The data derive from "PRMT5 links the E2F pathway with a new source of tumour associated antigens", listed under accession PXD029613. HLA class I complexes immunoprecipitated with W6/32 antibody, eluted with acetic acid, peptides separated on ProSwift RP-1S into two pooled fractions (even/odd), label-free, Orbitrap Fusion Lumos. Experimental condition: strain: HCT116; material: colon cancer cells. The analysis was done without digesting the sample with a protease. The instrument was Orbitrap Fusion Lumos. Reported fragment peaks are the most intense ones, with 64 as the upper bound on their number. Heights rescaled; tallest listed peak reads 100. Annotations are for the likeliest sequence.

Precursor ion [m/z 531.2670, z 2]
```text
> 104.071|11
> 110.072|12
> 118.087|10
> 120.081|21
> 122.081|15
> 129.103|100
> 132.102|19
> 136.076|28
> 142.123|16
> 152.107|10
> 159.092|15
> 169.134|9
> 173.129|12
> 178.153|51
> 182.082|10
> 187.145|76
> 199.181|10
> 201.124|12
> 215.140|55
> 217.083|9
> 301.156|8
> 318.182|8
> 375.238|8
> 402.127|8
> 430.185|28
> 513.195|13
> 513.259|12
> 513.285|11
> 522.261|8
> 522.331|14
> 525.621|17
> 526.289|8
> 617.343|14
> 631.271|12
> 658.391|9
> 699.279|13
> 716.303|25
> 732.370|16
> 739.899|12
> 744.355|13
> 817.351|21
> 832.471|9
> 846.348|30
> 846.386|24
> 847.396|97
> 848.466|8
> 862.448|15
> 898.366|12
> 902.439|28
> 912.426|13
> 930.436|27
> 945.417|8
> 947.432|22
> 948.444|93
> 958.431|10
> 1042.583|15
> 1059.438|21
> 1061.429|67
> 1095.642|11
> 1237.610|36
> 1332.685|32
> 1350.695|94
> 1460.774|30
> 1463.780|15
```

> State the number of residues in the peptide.
9 residues.

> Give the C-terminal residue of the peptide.
Leucine or isoleucine (L/I).

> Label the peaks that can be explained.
[(132.102, "y1"), (159.092, "imm W"), (187.145, "a2"), (215.140, "b2"), (318.182, "y2"), (402.127, "int(DDGN)"), (522.261, "p-H2O 2+"), (617.343, "y5"), (732.370, "y6"), (744.355, "b7"), (847.396, "y7"), (902.439, "a8"), (912.426, "b8-H2O"), (930.436, "b8"), (948.444, "y8")]

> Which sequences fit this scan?
LTDDGNKWL
Estimated probability: 0.99

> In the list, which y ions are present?
y1, y2, y5, y6, y7 and y8.

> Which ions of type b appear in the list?
b2, b7 and b8.

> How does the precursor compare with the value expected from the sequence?
That is an error of +0.5 ppm, since the calculated m/z is 531.2667.

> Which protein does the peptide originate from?
26S proteasome non-ATPase regulatory subunit 2 (PSMD2, Q13200), residues 391 to 399.